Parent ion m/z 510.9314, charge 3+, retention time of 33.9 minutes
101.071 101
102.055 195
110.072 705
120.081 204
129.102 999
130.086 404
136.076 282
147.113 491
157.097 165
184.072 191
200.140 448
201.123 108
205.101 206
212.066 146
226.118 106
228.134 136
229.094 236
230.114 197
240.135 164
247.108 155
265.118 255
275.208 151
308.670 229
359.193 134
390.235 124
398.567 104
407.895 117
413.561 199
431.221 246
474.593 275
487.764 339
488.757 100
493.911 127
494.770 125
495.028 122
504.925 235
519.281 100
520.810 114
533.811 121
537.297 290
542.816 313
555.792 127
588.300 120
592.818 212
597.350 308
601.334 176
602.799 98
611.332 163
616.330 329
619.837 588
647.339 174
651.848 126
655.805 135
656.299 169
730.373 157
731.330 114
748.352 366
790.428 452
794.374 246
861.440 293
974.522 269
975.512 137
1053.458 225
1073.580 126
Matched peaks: 147.113 = y1, 748.352 = y6, 861.440 = y7, 431.221 = y7(2+), 974.522 = y8, 487.764 = y8(2+), 1073.580 = y9, 537.297 = y9(2+), 601.334 = y10(2+), 651.848 = y11(2+), 229.094 = b2, 129.102 = y1-H2O, 130.086 = y1-NH3, 731.330 = y6-NH3, 592.818 = y10-NH3(2+), 212.066 = b2-NH3, 504.925 = prec-H2O(3+), 101.071 = Q immonium
Likeliest peptide: NNTQVLINCRNNK
Chance of being right: 0.99
PTMs: none
Calculated monoisotopic mass: 1529.7733 Da
Matched intensity: 35%
Bonds covered: 7 of 12
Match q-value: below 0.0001
Observed mass: 1529.772 Da

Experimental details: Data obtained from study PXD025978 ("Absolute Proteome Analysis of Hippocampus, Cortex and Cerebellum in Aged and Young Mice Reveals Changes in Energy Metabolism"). Sample species: Mus musculus. Experimental condition: strain: C57BL/10J; extract: SDS lysate, MED FASP LysC and trypsin digest. The protein sample was treated with trypsin for digestion. The fragmentation method was HCD, and the measurements were made on Q Exactive HF.